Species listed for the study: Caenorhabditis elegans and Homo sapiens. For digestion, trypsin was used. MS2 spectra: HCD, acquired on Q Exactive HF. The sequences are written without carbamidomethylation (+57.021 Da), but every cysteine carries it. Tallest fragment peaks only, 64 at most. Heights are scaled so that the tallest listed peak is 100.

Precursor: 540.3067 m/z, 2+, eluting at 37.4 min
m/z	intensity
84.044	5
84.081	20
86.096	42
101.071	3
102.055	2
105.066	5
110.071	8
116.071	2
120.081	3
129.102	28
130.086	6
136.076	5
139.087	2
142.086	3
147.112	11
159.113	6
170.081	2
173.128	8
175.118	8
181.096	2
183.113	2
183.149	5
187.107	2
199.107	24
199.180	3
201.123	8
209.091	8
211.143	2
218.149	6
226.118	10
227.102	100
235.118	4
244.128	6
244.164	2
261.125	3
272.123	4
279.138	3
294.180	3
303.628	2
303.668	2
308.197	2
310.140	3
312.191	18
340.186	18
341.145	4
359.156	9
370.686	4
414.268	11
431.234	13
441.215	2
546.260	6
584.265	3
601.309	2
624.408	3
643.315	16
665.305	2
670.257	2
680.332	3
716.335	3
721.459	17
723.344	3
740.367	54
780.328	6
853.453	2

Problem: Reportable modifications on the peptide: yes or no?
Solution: No, there is none to report.

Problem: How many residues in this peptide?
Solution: Number of residues: 10.

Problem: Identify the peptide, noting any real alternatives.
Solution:
1) DKDPPIPVAK	firm

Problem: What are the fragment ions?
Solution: immonium K-NH3 = 84.08; immonium L/I = 86.10; y1-H2O = 129.10; y1-NH3 = 130.09; y1 = 147.11; internal PI-CO = 183.15; y2-NH3 = 201.12; internal PI = 211.14; y2 = 218.15; b2-H2O = 226.12; b2-NH3 = 227.10; b2 = 244.13; internal PPI = 308.20; internal DPP = 310.14; b3-H2O = 341.15; b3 = 359.16; y4 = 414.27; y6 = 624.41; y7 = 721.46

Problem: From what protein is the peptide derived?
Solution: Protein disulfide-isomerase A4 (PDIA4, P13667, Homo sapiens), residues 110 to 119.

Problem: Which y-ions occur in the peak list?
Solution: y1, y2, y4, y6 and y7.